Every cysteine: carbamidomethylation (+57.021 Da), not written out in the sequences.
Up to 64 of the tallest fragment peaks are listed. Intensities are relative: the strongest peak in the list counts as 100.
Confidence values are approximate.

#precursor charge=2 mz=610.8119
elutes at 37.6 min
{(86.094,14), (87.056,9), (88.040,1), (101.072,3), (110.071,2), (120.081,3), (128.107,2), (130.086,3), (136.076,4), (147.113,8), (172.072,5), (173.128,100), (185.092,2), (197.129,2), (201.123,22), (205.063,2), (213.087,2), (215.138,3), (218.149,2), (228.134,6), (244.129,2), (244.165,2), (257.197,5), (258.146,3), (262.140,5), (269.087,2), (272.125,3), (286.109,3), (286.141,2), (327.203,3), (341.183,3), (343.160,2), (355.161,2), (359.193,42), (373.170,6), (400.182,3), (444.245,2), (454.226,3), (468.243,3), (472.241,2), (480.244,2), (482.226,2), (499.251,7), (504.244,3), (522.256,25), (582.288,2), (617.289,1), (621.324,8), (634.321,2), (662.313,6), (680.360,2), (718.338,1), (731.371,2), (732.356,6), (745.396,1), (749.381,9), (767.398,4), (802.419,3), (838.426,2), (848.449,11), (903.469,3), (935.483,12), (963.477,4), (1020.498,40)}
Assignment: SLGDVQVYPDK
Certainty: very strong
Modified residues: none
Calculated mass: 1219.6085 Da
Error: +0.6 ppm
Matched intensity: 79%
Bond coverage: 9 of 10
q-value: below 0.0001
From protein: Elongation factor 2 (SMACR_00852, A0A8S9A7J5)
Taxon: Sordaria macrospora
Neutral mass: 1219.609 Da
Residues whose order the peaks leave open: S1-L2
Peak labels:
{(86.094,14) = imm(L/I), (87.056,9) = unknown, (88.040,1) = imm(D), (101.072,3) = imm(Q), (110.071,2) = unknown, (120.081,3) = unknown, (128.107,2) = unknown, (130.086,3) = y1-NH3, (136.076,4) = imm(Y), (147.113,8) = y1, (172.072,5) = unknown, (173.128,100) = a2, (185.092,2) = int PD-CO, (197.129,2) = unknown, (201.123,22) = b2, (205.063,2) = unknown, (213.087,2) = int PD, (215.138,3) = unknown, (218.149,2) = unknown, (228.134,6) = int VQ, (244.129,2) = y2-H2O, (244.165,2) = unknown, (257.197,5) = unknown, (258.146,3) = b3, (262.140,5) = y2, (269.087,2) = unknown, (272.125,3) = int GDV, (286.109,3) = unknown, (286.141,2) = int LGD, (327.203,3) = int VQV, (341.183,3) = y3-H2O, (343.160,2) = int DVQ, (355.161,2) = b4-H2O, (359.193,42) = y3, (373.170,6) = b4, (400.182,3) = int GDVQ, (444.245,2) = a5, (454.226,3) = b5-H2O, (468.243,3) = unknown, (472.241,2) = b5, (480.244,2) = unknown, (482.226,2) = unknown, (499.251,7) = unknown, (504.244,3) = y4-H2O, (522.256,25) = y4, (582.288,2) = b6-H2O, (617.289,1) = unknown, (621.324,8) = y5, (634.321,2) = unknown, (662.313,6) = unknown, (680.360,2) = unknown, (718.338,1) = unknown, (731.371,2) = y6-H2O, (732.356,6) = y6-NH3, (745.396,1) = unknown, (749.381,9) = y6, (767.398,4) = unknown, (802.419,3) = unknown, (838.426,2) = unknown, (848.449,11) = y7, (903.469,3) = unknown, (935.483,12) = unknown, (963.477,4) = y8, (1020.498,40) = y9}

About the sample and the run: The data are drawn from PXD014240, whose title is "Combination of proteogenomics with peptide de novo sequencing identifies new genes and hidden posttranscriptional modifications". The sample originates from Sordaria macrospora. Conditions of this sample: strain: R19027 (wild type); genotype: wild type; genome: PRJNA391581; material: mycelium; time: 7 days; medium: BMM liquid medium; method: trypsin digestion, pH 8. Proteolytic enzyme: trypsin.